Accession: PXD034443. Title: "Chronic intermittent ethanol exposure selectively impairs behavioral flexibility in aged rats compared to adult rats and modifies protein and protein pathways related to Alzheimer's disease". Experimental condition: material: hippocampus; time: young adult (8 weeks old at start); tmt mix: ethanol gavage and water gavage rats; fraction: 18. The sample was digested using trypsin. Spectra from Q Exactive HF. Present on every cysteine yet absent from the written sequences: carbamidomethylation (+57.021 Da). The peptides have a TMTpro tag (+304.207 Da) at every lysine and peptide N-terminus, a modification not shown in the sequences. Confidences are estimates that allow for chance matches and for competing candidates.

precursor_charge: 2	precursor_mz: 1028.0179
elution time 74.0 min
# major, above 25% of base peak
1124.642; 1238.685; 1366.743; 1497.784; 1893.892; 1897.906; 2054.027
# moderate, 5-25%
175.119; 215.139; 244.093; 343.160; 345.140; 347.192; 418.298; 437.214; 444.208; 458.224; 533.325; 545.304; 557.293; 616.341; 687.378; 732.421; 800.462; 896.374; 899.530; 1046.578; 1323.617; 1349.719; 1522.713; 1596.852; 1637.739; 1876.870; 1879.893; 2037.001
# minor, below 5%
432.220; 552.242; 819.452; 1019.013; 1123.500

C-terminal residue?
Arginine (R).

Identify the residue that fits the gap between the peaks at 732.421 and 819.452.
The gap comes to 87.031. The residue that fits is serine (S), residue mass 87.032.

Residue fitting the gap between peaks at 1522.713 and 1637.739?
For a gap of 115.026, the match is aspartate (D), with residue mass 115.027.

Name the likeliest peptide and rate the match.
LDAQSLNLSQEDFDR
ID confidence: 99%
Runners-up: none

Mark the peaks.
y1 at 175.119, SQE internal at 345.140, b1 at 418.298, y3 at 437.214, LSQE internal at 458.224, b2 at 533.325, y4 at 552.242, b4 at 732.421, b5 at 819.452, y7 at 896.374, precursor-H2O^2 at 1019.013, b7 at 1046.578, y9 at 1123.500, y11 at 1323.617, y13 at 1522.713, y14 at 1637.739

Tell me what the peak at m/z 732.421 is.
The m/z 732.421 peak is b4, meaning the first 4 residues (LDAQ), charge 1+.

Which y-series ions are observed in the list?
y1, y3, y4, y7, y9, y11, y13 and y14.

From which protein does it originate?
RAB guanine nucleotide exchange factor 1 (Rabgef1, A0A8I6ABA8), residues 393 to 407.

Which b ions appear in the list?
b1, b2, b4, b5 and b7.